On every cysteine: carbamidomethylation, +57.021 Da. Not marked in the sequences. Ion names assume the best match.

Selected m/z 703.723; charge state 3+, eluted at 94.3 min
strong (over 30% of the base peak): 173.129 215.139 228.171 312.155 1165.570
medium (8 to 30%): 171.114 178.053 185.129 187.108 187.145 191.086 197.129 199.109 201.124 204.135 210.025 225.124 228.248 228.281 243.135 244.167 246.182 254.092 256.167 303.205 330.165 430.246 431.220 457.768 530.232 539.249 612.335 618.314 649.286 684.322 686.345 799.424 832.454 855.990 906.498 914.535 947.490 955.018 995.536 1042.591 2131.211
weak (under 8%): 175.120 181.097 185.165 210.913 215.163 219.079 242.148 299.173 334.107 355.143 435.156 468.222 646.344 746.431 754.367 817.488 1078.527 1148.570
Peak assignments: y2 +GK 204.135 | y3 +V 303.205 | y7 746.431 | y8 +A 817.488 | y9 +P 914.535 | y9^2+ 457.768 | y10 +Q 1042.591 | y15^2+ 799.424 | y16^2+ +L 855.990 | y17^2+ +T 906.498 | y18^2+ +P 955.018 | b2 +SL 201.124 | y2-17 187.108 | a2 173.129 | int PAQLTT 612.335
Possible peptides: {"SLPTLGFTHLQPAQLTTVGK": "highly likely"}
Modifications: none; Calculated mass: 2108.1630 Da; Share of listed intensity explained: 23%; Backbone bonds with an ion: 10 of 19; Precursor neutral mass: 2108.147 Da; Order taken from the database: S1-L2, G6-L10, Q14-T17, G19-K20

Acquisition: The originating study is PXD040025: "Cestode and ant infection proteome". Species of origin: Temnothorax nylanderi. The proteins were cleaved with trypsin. MS2 spectra: HCD, acquired on Q Exactive HF.